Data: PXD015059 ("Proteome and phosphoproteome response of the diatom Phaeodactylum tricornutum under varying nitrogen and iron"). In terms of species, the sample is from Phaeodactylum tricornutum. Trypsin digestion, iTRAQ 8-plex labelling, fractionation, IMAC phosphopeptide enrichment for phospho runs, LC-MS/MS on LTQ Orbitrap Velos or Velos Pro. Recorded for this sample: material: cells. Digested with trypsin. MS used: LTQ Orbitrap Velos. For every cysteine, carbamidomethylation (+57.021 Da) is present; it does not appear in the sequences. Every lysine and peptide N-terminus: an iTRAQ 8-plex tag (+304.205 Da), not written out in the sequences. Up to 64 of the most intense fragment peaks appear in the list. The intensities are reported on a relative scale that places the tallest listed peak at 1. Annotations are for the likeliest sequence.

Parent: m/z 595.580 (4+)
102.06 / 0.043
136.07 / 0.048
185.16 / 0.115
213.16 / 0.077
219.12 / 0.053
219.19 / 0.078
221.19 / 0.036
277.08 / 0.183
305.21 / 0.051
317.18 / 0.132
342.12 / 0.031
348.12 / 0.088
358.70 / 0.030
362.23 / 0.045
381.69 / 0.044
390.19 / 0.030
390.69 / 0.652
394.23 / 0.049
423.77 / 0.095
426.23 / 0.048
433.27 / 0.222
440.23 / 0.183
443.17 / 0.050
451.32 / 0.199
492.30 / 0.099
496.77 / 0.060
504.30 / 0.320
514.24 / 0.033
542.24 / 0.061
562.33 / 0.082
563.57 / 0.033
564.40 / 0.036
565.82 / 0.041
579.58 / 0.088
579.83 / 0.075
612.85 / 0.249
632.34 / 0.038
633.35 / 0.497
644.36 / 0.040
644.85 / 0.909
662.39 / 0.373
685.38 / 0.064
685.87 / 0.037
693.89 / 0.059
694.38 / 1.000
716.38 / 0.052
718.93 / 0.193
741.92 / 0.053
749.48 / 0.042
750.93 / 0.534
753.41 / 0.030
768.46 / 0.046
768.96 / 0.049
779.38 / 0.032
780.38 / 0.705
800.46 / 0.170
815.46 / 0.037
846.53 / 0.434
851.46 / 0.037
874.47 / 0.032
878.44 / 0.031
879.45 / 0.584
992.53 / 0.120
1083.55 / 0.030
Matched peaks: 694.38 is y10++, 644.85 is y9++, 780.38 is b5, 879.45 is b6, 750.93 is y11++, 633.35 is b4, 846.53 is y5, 662.39 is y10-CH4SO++, 504.30 is b3, 612.85 is y9-CH4SO++, 433.27 is b2, 451.32 is y1, 718.93 is y11-CH4SO++, 277.08 is int(EM(+15.99)), 800.46 is y12++, 992.53 is b7, 185.16 is int(VL-CO), 492.30 is y6++, 423.77 is y5++, 348.12 is int(AEM(+15.99)), 579.58 is precursor-CH4SO++++, 213.16 is int(VL), 579.83 is precursor-CH4SO++++ iso1, 685.38 is y10-H2O++, 741.92 is y11-H2O++, 716.38 is b5-CH4SO, 305.21 is cleaved tag, 443.17 is int(TGM(+15.99)H), 768.96 is y12-CH4SO++ iso1, 768.46 is y12-CH4SO++, 362.23 is b1, 102.06 is imm E, 749.48 is y4, 565.82 is y7++, 685.87 is y10-NH3++, 815.46 is b6-CH4SO, 851.46 is a6, 564.40 is y2, 342.12 is int(GM(+15.99)H)
Candidate peptides:
1. GAAEM(+15.99)VLVTGM(+15.99)HPGQLK [0.99]
Mods: oxidation on M5 and oxidation on M11 | Chemical formula: C89[13C]14H175N27[15N]2O30S2 | Protein's organism: Phaeodactylum tricornutum | Residues whose order the peaks leave open: T9-G10, G14-Q15